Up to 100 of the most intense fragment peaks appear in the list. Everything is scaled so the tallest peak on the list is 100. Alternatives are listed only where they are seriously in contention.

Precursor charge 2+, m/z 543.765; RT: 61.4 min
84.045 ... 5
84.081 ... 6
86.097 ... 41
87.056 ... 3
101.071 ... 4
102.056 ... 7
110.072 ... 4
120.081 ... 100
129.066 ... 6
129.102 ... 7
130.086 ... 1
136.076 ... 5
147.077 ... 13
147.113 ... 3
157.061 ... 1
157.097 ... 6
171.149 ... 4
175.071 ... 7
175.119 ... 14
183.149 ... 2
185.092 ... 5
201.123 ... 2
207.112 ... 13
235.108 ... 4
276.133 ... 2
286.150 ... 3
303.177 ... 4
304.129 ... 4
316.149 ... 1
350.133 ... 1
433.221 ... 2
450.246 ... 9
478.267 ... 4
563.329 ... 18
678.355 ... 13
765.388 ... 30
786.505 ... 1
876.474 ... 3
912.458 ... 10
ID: SSFSDLFQR
Probability: 0.99
Other contenders: none in contention
Monoisotopic mass: 1085.5142 Da; Bonds covered: 7 of 8; Order not shown by the fragments: none
Assignments: 175.12 (y1+) | 303.18 (y2+) | 450.25 (y3+) | 563.33 (y4+) | 678.36 (y5+) | 765.39 (y6+) | 912.46 (y7+) | 175.07 (b2+) | 286.15 (y2-NH3+) | 433.22 (y3-NH3+) | 157.06 (b2-H2O+) | 304.13 (b3-H2O+) | 147.08 (a2+) | 207.11 (int. SF-CO) | 235.11 (int. SF) | 276.13 (int. FQ) | 316.15 (int. SDL) | 350.13 (int. FSD) | 84.05 (Q-NH3 immonium) | 86.10 (L/I immonium) | 101.07 (Q immonium) | 120.08 (F immonium)

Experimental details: Origin (species): Arabidopsis thaliana. Conditions of this sample: strain: Col-0; material: roots; treatment: naphthyl acetic acid; dose: 5 µM; time: 3 days after treatment (17 days growth); medium: 0.3x Murashige and Skoog, 1% sucrose, liquid; extract: anti-GFP co-immunoprecipitation of crosslinked microsomes. Cleaved with trypsin. The peptides were measured on Q Exactive.